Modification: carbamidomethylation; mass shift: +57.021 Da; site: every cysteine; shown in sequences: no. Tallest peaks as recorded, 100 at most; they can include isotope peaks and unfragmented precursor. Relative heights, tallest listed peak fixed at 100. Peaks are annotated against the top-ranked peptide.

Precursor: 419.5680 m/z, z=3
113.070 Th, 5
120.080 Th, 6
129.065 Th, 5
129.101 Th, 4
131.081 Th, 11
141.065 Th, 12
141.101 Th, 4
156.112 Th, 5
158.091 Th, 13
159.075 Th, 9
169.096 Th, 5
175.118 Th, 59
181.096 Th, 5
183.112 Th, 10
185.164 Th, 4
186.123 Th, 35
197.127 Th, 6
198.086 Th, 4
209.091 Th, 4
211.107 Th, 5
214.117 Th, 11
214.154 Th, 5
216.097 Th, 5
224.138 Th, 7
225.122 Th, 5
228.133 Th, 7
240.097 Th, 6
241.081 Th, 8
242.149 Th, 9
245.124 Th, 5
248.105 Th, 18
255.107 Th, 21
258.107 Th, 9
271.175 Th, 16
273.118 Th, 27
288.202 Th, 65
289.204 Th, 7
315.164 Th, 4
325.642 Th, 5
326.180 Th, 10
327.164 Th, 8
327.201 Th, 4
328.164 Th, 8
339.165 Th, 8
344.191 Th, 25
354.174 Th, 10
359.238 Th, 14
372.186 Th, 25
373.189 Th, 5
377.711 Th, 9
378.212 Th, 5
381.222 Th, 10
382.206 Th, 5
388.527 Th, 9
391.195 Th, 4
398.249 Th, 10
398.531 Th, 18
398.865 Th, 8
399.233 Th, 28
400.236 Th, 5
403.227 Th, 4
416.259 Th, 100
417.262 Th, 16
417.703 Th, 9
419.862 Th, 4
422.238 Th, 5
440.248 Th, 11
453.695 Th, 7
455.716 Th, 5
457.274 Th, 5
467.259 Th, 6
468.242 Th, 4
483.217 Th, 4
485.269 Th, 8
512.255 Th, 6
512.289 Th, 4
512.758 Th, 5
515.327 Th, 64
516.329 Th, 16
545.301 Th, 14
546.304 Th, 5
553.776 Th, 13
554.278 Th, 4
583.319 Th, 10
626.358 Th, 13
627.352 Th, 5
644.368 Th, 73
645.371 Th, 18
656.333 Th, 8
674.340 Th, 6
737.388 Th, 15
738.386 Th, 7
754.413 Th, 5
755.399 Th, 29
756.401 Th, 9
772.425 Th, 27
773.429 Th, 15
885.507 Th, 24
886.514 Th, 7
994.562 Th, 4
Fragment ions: y1 +R at 175.118 | y2 +L at 288.202 | y3 +Q at 416.259 | y4 +V at 515.327 | y5 +E at 644.368 | y6 +Q at 772.425 | y7 +L at 885.507 | b2 +GT at 159.075 | b3 +N at 273.118 | b4 +V at 372.186 | b5 +L at 485.269 | y1-NH3 at 158.091 | y2-NH3 at 271.175 | y3-H2O at 398.249 | y3-NH3 at 399.233 | y5-H2O at 626.358 | y6-H2O at 754.413 | y6-NH3 at 755.399 | y6-H2O 2+ at 377.711 | b2-H2O at 141.065 | b3-H2O at 255.107 | b4-H2O at 354.174 | b5-H2O at 467.259 | b5-NH3 at 468.242 | a2 at 131.081 | a3 at 245.124 | a4 at 344.191 | a5 at 457.274 | int NV-CO at 186.123 | int TN-H2O at 198.086 | int NV at 214.117 | int LQ-CO at 214.154 | int TN at 216.097 | int VQ at 228.133 | int QE-H2O at 240.097 | int LQ at 242.149 | int QE at 258.107 | int TNV at 315.164 | int NVL at 327.201 | y2 iso1 at 289.204 | b4 iso1 at 373.189 | y6-H2O 2+ iso1 at 378.212 | y3-NH3 iso1 at 400.236 | y3 iso1 at 417.262 | y4 iso1 at 516.329 | y5 iso1 at 645.371 | y6-NH3 iso1 at 756.401 | y6 iso1 at 773.429 | y7 iso1 at 886.514
Interpretation: GTNVLQEVQLR
Confidence: 0.99
Mods: none; Formula: C53H93N17O18; Monoisotopic mass: 1255.6884 Da; Precursor mass error: -5.0 ppm; Share of listed intensity explained: 71%; Backbone bonds with an ion: 9 of 10; Protein's organism: Mus musculus; Residues the ladder does not order: G1-T2

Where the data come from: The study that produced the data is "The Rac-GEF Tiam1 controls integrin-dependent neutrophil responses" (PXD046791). Material from Mus musculus was analysed. Sample details: material: neutrophils; treatment: fMLP; bait GST-Rac1-G15A; extract: GST-Rac1-G15A pull-down, high-pH reversed-phase fractions. Digested with trypsin. Acquired on Orbitrap Fusion Lumos with HCD.